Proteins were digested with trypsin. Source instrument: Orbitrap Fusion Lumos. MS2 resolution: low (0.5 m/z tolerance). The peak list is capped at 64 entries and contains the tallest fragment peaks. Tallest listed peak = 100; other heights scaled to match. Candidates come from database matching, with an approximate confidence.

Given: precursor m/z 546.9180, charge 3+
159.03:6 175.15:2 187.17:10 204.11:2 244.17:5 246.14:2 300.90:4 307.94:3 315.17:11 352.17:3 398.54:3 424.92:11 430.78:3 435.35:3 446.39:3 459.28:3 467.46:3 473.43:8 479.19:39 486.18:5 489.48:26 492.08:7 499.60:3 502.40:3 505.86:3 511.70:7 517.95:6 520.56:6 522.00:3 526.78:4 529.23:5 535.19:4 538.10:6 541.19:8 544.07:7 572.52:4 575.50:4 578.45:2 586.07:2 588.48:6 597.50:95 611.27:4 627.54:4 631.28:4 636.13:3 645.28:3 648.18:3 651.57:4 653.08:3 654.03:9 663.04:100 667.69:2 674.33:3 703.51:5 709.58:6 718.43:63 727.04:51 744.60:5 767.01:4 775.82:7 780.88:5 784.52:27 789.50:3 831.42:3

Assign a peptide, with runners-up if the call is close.
ADQMTDESLESTRR - firm, 99%

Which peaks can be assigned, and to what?
mz,ion
175.15,y1
424.92,y7^2
489.48,y8^2
597.50,y10^2
663.04,y11^2
727.04,y12^2
784.52,y13^2
187.17,b2
315.17,b3
654.03,y11-18^2
159.03,a2
541.19,p-18^3

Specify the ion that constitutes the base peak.
m/z 663.04 corresponds to y11^2, i.e. the last 11 residues (MTDESLESTRR), charge 2+.

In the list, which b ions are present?
b2 and b3.

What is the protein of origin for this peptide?
Multifunctional fusion protein (SNAP25, A0A6J0UT97), residues 18 to 31.

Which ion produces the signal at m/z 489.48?
The ion at m/z 489.48 is y8^2, corresponding to the last 8 residues (ESLESTRR), charge 2+.